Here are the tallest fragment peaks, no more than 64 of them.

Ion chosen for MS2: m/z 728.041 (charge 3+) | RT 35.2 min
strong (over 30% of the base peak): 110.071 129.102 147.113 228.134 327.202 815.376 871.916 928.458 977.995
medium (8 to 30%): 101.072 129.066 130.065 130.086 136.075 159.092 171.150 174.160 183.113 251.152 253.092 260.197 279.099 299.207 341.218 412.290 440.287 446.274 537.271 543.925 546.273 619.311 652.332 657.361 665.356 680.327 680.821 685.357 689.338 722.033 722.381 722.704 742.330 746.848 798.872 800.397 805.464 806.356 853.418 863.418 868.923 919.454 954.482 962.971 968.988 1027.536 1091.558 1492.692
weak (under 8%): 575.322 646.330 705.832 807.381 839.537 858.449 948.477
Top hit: GAVVLLHDQGTHTMFEWLK - 99%
Molecular formula: C100H152N26O27S | Monoisotopic mass: 2181.1041 Da | Intensity explained: 81% | Cleavages seen: 15 of 18 | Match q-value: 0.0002 | Source protein: Lysophospholipase, putative (BN1205_033790, B9QG70) | Residues: 82-100 | Species: Toxoplasma gondii | Residues the ladder does not order: G1-A2, Q9-T11
Annotation:
mz,ion
147.113,y1+ +K
260.197,y2+ +L
446.274,y3+ +W
575.322,y4+ +E
722.381,y5+ +F
853.418,y6+ +M
954.482,y7+ +T
546.273,y8++ +H
689.338,y11++ +QGT
1492.692,y12+ +D
746.848,y12++
815.376,y13++ +H
871.916,y14++ +L
928.458,y15++ +L
977.995,y16++ +V
652.332,y16+++
1027.536,y17++ +V
685.357,y17+++
129.066,b2+ +GA
228.134,b3+ +V
327.202,b4+ +V
440.287,b5+ +L
805.464,b8+ +LHD
665.356,b13++
868.923,b16++ +MFE
129.102,y1-H2O+
130.086,y1-NH3+
537.271,y8-H2O++
680.327,y11-H2O++
680.821,y11-NH3++
806.356,y13-H2O++
863.418,y14-NH3++
919.454,y15-H2O++
968.988,y16-H2O++
101.072,a2+
299.207,a4+
412.290,a5+
722.033,precursor-H2O+++
1091.558,precursor++
251.152,int(LH)
253.092,int(HD)
110.071,immonium H
159.092,immonium W

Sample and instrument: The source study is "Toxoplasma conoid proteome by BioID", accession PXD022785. Biological source: Toxoplasma gondii RH. The sample: strain: RH Δku80 TATi; material: tachyzoites; treatment: biotin; dose: 150 µM; time: 24 h; medium: ED1 medium in human foreskin fibroblasts; extract: streptavidin pulldown. The digestion used trypsin. Which instrument? Q Exactive.